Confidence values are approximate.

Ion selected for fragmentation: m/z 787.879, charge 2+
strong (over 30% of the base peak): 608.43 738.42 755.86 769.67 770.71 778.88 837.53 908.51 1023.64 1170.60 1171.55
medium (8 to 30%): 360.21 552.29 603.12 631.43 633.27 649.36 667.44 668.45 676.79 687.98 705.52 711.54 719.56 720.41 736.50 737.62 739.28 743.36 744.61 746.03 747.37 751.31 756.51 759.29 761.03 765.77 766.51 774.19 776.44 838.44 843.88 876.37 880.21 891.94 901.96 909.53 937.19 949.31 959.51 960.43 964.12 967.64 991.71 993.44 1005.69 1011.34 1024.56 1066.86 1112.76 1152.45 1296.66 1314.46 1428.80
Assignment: FGSLFDATQTM[Oxidation]VNK
Probability: 0.99
Other contenders: -
Modified residues: oxidation on M11
Monoisotopic mass: 1573.7446 Da
Bonds covered: 8 of 13
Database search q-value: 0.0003
Measured neutral mass: 1573.743 Da
Peak identities:
ion	m/z
y3+	360.21
y5+	608.43
y6+	736.50
y7+	837.53
y8+	908.51
y9+	1023.64
y10+	1170.60
b5+	552.29
b6+	667.44
b7+	738.42
b9+	967.64
b13+	1428.80
b6-H2O+	649.36
b7-H2O+	720.41
b12-H2O+	1296.66
prec-H2O++	778.88
b7+ iso1	739.28
y7+ iso1	838.44
y8+ iso1	909.53
y9+ iso1	1024.56
y10+ iso1	1171.55

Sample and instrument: Proteins were proteolysed with trypsin. Spectra were acquired by CID fragmentation. MS2 resolution: low (0.5 m/z tolerance).